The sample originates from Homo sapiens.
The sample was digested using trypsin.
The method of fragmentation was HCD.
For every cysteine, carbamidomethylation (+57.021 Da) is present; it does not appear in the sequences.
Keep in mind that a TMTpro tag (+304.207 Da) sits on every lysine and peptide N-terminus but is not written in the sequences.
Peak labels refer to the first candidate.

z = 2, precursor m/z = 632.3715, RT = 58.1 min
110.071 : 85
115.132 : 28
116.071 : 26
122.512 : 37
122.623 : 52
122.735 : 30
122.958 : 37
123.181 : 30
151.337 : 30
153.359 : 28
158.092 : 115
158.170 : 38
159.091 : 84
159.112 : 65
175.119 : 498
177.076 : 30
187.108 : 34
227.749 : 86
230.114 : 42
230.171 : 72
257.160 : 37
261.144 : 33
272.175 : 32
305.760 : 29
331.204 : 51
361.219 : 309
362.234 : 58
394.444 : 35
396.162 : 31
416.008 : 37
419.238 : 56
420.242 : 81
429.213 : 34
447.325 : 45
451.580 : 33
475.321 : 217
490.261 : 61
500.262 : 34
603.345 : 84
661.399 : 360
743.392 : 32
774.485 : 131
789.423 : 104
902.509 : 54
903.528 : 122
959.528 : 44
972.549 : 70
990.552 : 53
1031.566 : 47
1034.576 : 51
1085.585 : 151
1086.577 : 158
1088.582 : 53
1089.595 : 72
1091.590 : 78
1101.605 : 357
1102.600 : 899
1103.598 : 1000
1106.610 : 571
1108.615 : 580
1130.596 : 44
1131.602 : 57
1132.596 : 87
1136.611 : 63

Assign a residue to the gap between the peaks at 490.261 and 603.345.
Gap 113.084: leucine or isoleucine (L/I), residue mass 113.084.

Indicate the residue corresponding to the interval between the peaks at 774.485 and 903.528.
The separation is 129.043, consistent with glutamate (E) at residue mass 129.043.

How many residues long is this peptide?
Its length is 8 residues.

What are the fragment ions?
y1 (175.119) | b3 (661.399) | y3 (361.219) | b2 (475.321) | b4 (774.485) | b5 (903.528) | y1-NH3 (158.092) | y6 (789.423) | immonium W (159.091) | y5 (603.345) | b6-H2O (972.549) | y4 (490.261) | b1 (362.234) | y7 (902.509) | b6 (990.552) | a2 (447.325) | y2-NH3 (257.160) | internal-WLE (429.213)

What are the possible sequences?
GLWLESVR
Estimated probability: 0.99
Alternative assignments: none close